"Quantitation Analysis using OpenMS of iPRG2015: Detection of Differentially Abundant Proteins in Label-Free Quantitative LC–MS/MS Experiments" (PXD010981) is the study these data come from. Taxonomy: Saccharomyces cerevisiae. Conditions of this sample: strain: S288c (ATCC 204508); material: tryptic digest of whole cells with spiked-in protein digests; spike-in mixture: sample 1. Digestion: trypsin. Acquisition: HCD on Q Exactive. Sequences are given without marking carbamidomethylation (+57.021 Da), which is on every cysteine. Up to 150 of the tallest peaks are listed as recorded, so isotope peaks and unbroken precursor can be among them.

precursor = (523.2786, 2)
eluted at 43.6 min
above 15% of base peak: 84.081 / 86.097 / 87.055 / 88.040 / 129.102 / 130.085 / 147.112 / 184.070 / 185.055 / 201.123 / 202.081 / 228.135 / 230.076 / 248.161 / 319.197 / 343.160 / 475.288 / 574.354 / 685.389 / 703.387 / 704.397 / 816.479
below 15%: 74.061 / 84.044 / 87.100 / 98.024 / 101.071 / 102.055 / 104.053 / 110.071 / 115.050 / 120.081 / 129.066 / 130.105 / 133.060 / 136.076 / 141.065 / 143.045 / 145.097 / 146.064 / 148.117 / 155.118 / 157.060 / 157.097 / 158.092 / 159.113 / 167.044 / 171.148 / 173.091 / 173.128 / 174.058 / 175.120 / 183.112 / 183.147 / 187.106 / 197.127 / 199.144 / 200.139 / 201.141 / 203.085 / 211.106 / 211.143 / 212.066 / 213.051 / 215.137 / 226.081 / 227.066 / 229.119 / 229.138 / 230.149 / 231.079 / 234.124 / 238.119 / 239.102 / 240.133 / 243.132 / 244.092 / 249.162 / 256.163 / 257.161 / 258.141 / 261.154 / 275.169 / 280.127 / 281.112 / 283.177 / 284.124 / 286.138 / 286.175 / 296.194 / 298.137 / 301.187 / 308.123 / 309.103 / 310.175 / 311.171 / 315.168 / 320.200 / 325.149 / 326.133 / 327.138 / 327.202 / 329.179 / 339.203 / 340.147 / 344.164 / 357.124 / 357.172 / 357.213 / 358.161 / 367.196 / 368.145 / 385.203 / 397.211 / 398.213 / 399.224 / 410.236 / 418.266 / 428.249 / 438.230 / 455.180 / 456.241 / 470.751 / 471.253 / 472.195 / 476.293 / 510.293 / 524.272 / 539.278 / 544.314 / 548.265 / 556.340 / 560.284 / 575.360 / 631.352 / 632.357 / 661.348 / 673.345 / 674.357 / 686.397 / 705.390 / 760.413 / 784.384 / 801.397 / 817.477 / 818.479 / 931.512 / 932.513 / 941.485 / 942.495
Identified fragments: 147.112 y1 +K, 248.161 y2 +T, 319.197 y3 +A, 418.266 y4 +V, 475.288 y5 +G, 574.354 y6 +V, 703.387 y7 +E, 816.479 y8 +L, 931.512 y9 +D, 230.076 b2 +ND, 343.160 b3 +L, 472.195 b4 +E, 129.102 y1-H2O, 130.085 y1-NH3, 230.149 y2-H2O, 301.187 y3-H2O, 556.340 y6-H2O, 685.389 y7-H2O, 212.066 b2-H2O, 213.051 b2-NH3, 325.149 b3-H2O, 326.133 b3-NH3, 455.180 b4-NH3, 87.055 a1, 202.081 a2, 315.168 a3, 145.097 int AT-CO, 157.097 int VG, 173.091 int AT, 201.123 int DL-CO, 215.137 int LE-CO, 228.135 int GVA, 229.119 int DL, 243.132 int LE, 256.163 int VGV, 286.138 int EVG, 327.202 int VGVA, 329.179 int GVAT, 340.147 int DLE-H2O, 358.161 int DLE, 399.224 int LEVG, 74.061 imm(T), 84.044 imm(E-H2O), 84.081 imm(K-NH3), 86.097 imm(L/I), 88.040 imm(D), 102.055 imm(E), 87.100 imm(L/I) isotope, 130.105 y1-H2O isotope, 148.117 y1 isotope, 203.085 a2 isotope, 229.138 int GVA isotope, 231.079 b2 isotope, 249.162 y2 isotope, 320.200 y3 isotope, 327.138 b3-NH3 isotope, 344.164 b3 isotope, 476.293 y5 isotope, 575.360 y6 isotope, 686.397 y7-H2O isotope, 704.397 y7 isotope, 817.477 y8 isotope, 818.479 y8 2nd isotope, 932.513 y9 isotope
Putative peptide: NDLEVGVATK
Est. probability: 99%
Mods: none; Monoisotopic mass: 1044.5451 Da; Error: -2.4 ppm; Matched intensity: 68%; Cleavages seen: 9 of 9; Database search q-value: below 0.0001; Protein: Proteasome subunit alpha type-1 (SCL1, P21243); Location: 221-230; Taxon: Saccharomyces cerevisiae; Residues whose order the peaks leave open: none